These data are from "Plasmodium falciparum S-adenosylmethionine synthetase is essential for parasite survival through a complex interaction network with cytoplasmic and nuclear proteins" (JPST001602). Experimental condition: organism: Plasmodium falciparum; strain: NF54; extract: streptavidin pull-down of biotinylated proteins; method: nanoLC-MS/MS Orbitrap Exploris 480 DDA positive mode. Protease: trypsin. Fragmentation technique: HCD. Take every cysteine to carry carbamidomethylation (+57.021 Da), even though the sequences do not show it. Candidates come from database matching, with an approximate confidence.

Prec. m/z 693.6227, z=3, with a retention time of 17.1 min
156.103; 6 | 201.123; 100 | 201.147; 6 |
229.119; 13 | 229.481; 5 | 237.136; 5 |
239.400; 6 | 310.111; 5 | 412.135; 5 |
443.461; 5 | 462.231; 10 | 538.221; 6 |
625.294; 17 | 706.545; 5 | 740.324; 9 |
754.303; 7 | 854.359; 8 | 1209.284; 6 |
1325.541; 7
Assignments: a2 (201.123), y5 (625.294), b2 (229.119), y4 (462.231), y6 (740.324), y7 (854.359), b6 (754.303)
Call: DLNCNHLNEDNDYSNNK (0.90)
PTMs: only the fixed ones | Formula: C82H123N27O35S | Precursor error: +3.2 ppm | Share of listed intensity explained: 71% | Cleavages seen: 6 of 16 | Neutral mass: 2077.846 Da | Residues the ladder does not order: D1-L2, N3-H6, L7-D10, S14-K17